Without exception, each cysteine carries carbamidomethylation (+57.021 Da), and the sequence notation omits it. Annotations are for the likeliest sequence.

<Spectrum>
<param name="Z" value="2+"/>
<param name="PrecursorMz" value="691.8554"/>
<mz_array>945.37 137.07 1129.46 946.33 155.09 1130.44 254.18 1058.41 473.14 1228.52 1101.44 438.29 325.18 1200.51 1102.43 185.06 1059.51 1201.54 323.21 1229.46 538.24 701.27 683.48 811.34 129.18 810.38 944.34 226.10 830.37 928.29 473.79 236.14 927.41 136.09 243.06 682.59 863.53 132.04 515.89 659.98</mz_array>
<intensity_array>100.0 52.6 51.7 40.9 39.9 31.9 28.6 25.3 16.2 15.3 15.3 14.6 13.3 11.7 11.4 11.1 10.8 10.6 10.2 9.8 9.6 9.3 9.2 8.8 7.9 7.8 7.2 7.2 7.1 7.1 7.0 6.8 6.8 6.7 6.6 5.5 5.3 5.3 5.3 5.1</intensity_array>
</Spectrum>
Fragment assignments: b7 at 945.37; y1-H2O at 137.07; b9 at 1129.46; b7 isotope at 946.33; y1 at 155.09; b9 isotope at 1130.44; y2 at 254.18; b8 at 1058.41; b7++ at 473.14; b10 at 1228.52; a9 at 1101.44; y4 at 438.29; y3 at 325.18; a10 at 1200.51; b8 isotope at 1059.51; b10 isotope at 1229.46; b4 at 538.24; b5 at 701.27; b6 at 830.37; b7-NH3 at 928.29; y2-H2O at 236.14; b7-H2O at 927.41; imm Y at 136.09
Peptide: NR[Label:13C(6)15N(4)]QEYEDIAVK[Label:13C(6)15N(2)], probability 0.98
PTMs: a heavy SILAC label on R2 and a heavy SILAC label on K11; Chemical formula: C46[13C]12H93N11[15N]6O21; Share of listed intensity explained: 80%; Bond coverage: 7 of 10; Source protein: UDP-N-acetylglucosamine--peptide N-acetylglucosaminyltransferase 110 kDa subunit (OGT, O15294); Position in protein: 972-982; Species: Homo sapiens; Measured neutral mass: 1381.696 Da; Residues the ladder does not order: N1-E4

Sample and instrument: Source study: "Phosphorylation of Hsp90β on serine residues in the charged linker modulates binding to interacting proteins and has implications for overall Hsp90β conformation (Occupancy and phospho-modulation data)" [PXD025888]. Sampled organism(s): Homo sapiens. MS instrument: Orbitrap Fusion. Fragment m/z values are accurate only to about 0.5.